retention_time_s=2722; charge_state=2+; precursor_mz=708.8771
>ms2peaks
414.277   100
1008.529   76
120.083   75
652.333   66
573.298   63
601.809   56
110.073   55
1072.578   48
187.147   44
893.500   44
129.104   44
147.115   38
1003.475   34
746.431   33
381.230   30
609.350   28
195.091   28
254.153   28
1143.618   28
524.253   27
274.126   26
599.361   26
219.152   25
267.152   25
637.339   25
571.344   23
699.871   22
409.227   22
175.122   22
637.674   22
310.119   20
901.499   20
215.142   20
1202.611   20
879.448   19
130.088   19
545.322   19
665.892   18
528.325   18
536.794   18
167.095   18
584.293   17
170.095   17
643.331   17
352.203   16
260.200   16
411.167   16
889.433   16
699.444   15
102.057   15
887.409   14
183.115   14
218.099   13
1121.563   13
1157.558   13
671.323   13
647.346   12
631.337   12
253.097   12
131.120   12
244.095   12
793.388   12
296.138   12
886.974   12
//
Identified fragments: 147.115: y1+, 260.200: y2+, 414.277: y4+, 528.325: y5+, 599.361: y6+, 746.431: y7+, 893.500: y8+, 1008.529: y9+, 573.298: y10++, 1202.611: y11+, 601.809: y11++, 652.333: y12++, 215.142: b2+, 409.227: b4+, 524.253: b5+, 671.323: b6+, 889.433: b8+, 1003.475: b9+, 1157.558: b11+, 129.104: y1-H2O+, 130.088: y1-NH3+, 643.331: y12-H2O++, 254.153: b3-H2O+, 187.147: a2+, 381.230: a4+, 699.871: p-H2O++, 167.095: int(GH-CO), 195.091: int(GH), 253.097: int(HD), 296.138: int(TGH), 310.119: int(GHD), 411.167: int(TGHD), 110.073: immonium H, 120.083: immonium F
Shortlist: {"ITGHDFFANPGLK": "99%"}
Calculated monoisotopic mass: 1415.7197 Da
Matched intensity: 66%
Bonds covered: 11 of 12
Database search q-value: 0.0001
Order taken from the database: P10-G11

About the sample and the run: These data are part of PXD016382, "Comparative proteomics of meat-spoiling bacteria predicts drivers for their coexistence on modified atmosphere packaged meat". Digestion was done with trypsin. Fragmentation was carried out by HCD, with Q Exactive HF-X as the instrument.